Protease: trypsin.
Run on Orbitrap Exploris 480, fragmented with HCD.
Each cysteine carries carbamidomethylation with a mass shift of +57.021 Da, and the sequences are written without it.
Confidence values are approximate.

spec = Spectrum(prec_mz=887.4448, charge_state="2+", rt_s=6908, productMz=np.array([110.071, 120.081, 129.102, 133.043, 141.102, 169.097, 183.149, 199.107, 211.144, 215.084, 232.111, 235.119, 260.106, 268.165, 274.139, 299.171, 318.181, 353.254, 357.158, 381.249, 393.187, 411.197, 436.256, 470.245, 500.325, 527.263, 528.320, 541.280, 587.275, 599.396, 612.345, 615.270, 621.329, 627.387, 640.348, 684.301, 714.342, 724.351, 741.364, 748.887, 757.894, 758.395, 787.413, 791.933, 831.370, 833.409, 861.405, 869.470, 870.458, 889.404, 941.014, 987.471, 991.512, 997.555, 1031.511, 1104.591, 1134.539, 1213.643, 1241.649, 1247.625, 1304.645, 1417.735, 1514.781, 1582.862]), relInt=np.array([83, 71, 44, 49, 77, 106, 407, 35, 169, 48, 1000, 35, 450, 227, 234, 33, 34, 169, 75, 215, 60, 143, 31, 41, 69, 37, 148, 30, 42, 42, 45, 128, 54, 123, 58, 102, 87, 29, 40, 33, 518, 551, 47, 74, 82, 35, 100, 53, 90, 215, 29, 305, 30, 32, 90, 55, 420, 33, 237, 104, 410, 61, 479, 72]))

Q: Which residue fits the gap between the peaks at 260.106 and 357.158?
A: Measured gap 97.052 versus residue mass 97.053: a match to proline (P).

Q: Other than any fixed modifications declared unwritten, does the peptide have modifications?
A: None.

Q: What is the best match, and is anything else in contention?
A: CVPIGLFVGFCIHPTG
Reliability: 99%
Not ruled out: nothing close

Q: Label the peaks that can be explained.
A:
274.139,y3
411.197,y4
987.471,y9
1134.539,y10
1247.625,y11
1304.645,y12
1417.735,y13
1514.781,y14
757.894,y14(2+)
260.106,b2
357.158,b3
470.245,b4
527.263,b5
640.348,b6
787.413,b7
393.187,y4-H2O
748.887,y14-H2O(2+)
133.043,a1
232.111,a2
183.149,internal PI-CO
199.107,internal PT
211.144,internal PI
235.119,internal HP
268.165,internal PIG
318.181,internal GLF
381.249,internal PIGL
528.320,internal PIGLF
627.387,internal PIGLFV
110.071,imm(H)
120.081,imm(F)
758.395,y14(2+)+i

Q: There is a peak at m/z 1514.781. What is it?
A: What appears at m/z 1514.781 is y14, namely the last 14 residues (PIGLFVGFCIHPTG), charge 1+.

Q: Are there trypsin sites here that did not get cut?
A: No site was missed.

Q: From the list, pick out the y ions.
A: y3, y4, y9, y10, y11, y12, y13 and y14.

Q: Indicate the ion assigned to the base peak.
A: Identity of m/z 232.111: a2 - the first 2 residues (CV), charge 1+, minus CO.